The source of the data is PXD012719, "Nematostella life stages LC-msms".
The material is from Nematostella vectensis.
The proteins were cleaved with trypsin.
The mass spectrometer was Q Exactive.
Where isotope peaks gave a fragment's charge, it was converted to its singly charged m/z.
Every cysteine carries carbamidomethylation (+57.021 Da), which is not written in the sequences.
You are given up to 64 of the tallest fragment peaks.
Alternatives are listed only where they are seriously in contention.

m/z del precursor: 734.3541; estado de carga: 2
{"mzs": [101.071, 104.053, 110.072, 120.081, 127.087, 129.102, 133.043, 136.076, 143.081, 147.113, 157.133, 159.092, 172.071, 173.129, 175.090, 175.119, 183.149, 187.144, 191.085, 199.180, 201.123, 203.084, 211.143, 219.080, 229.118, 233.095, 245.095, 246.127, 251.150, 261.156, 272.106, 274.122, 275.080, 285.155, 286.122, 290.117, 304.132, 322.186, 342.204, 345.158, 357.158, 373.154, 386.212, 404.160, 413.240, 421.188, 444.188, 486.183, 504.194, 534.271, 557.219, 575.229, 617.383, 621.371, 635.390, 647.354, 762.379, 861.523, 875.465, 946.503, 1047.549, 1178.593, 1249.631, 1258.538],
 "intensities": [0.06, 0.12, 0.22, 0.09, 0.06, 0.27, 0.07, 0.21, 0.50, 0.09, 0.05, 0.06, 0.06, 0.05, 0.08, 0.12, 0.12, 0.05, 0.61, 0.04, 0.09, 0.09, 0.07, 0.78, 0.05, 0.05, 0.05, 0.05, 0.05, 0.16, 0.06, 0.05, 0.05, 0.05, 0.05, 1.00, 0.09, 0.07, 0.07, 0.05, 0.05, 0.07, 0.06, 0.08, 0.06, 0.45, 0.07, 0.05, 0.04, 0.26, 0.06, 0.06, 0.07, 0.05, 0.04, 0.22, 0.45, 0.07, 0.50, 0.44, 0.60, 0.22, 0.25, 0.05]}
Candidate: SMAMTAIDLLCNK
Estimated probability: 99%
Elemental formula: C60H106N16O20S3; Precursor mass error: +0.3 ppm; Bond coverage: 11 of 12; Protein match: Peptidase M20 domain-containing protein 2 (NEMVEDRAFT_v1g132910, A7SUT4); Residues: 347-359; Order taken from the database: S1-M2
Fragment annotation: 290.117 = b3, 219.080 = b2, 191.085 = a2, 1047.549 = y9, 875.465 = y7, 762.379 = y6, 421.188 = y3, 946.503 = y8, 129.102 = y1-H2O, 534.271 = y4, 1249.631 = y11, 647.354 = y5, 1178.593 = y10, 261.156 = y2, 104.053 = imm(M), 304.132 = internal AMT, 147.113 = y1, 201.123 = internal ID-CO, 203.084 = internal MA, 175.090 = internal MA-CO, 404.160 = y3-NH3, 342.204 = internal IDL, 133.043 = imm(C(cam)), 272.106 = b3-H2O, 413.240 = internal AIDL, 575.229 = b6-H2O, 286.122 = internal AMT-H2O, 229.118 = internal ID, 246.127 = internal LC-CO, 275.080 = internal CN, 233.095 = internal MT, 274.122 = internal LC, 504.194 = b5-H2O